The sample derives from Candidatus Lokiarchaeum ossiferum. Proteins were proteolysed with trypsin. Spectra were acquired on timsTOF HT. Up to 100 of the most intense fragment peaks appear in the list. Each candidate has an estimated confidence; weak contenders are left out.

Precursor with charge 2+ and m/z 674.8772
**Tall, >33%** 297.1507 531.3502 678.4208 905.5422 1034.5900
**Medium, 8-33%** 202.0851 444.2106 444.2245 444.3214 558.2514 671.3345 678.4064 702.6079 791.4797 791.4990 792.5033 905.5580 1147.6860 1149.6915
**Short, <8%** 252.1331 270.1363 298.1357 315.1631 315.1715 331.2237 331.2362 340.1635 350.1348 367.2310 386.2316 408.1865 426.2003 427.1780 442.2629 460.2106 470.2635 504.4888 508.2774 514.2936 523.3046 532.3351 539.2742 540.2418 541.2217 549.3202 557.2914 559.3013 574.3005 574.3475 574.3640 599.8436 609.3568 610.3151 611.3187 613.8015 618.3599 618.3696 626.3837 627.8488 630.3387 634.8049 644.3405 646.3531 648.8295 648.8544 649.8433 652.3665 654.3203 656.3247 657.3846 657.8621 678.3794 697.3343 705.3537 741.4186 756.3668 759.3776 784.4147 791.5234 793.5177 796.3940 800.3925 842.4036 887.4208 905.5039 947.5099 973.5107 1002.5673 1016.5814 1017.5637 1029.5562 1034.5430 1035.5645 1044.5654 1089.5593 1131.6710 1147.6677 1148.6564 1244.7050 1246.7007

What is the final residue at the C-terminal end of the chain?
Lysine (K).

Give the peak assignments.
202.0851: b2
297.1507: b3-H2O
298.1357: b3-NH3
315.1631: b3
331.2362: y3
426.2003: b4-H2O
427.1780: b4-NH3
444.2106: b4
444.3214: y4
470.2635: int(IENL)
531.3502: y5
540.2418: b5-H2O
541.2217: b5-NH3
558.2514: b5
574.3475: y10++
654.3203: b6-NH3
671.3345: b6
678.4208: y6
791.4990: y7
800.3925: b7-H2O
887.4208: b8-H2O
905.5422: y8
1016.5814: y9-H2O
1017.5637: y9-NH3
1034.5900: y9
1089.5593: b10
1147.6677: y10

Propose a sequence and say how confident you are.
NSIENLFSLALK
Confidence: almost certain, 99%
Close rivals: none found

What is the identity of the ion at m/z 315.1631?
Ion b3 is the peak at m/z 315.1631: the first 3 residues (NSI), charge 1+.